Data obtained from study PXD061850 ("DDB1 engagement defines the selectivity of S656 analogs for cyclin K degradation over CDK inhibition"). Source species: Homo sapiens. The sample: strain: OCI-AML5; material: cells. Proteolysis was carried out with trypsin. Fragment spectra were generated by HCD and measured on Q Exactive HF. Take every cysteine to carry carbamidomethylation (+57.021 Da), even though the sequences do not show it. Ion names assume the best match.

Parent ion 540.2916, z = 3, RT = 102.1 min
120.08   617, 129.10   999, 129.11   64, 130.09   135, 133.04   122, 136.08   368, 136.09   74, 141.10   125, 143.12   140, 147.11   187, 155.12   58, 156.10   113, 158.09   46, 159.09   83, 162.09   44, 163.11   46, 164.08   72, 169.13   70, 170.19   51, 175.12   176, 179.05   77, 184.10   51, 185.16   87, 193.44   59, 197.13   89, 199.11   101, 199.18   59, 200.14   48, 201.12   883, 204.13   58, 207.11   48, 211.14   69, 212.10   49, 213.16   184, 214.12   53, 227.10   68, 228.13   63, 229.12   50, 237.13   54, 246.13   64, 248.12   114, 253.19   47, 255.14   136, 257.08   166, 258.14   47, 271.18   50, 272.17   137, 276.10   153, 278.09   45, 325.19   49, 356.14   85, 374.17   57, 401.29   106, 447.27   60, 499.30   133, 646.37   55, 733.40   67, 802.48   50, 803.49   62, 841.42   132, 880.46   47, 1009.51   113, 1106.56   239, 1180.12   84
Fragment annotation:
m/z 175.12: y1
m/z 272.17: y2
m/z 499.30: y4
m/z 646.37: y5
m/z 733.40: y6
m/z 880.46: y7
m/z 1009.51: y8
m/z 1106.56: y9
m/z 229.12: b2
m/z 158.09: y1-17
m/z 255.14: y2-17
m/z 201.12: a2
m/z 258.14: a3
m/z 325.19: internal-NIP
m/z 374.17: internal-PEF
m/z 120.08: immonium F
Best candidate: DIGVKPEFSFNIPR
Reliability: 0.99
Modifications: none
Formula: C75H115N19O21
Precursor error: +0.9 ppm
Cleavages seen: 9 of 13
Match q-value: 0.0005
Protein match: Ankyrin repeat domain-containing protein 27 (ANKRD27, Q96NW4)
Position in protein: 253-266
Species: Homo sapiens
Precursor neutral mass: 1617.853 Da
Residues whose order the peaks leave open: D1-I2, G3-K5, N11-I12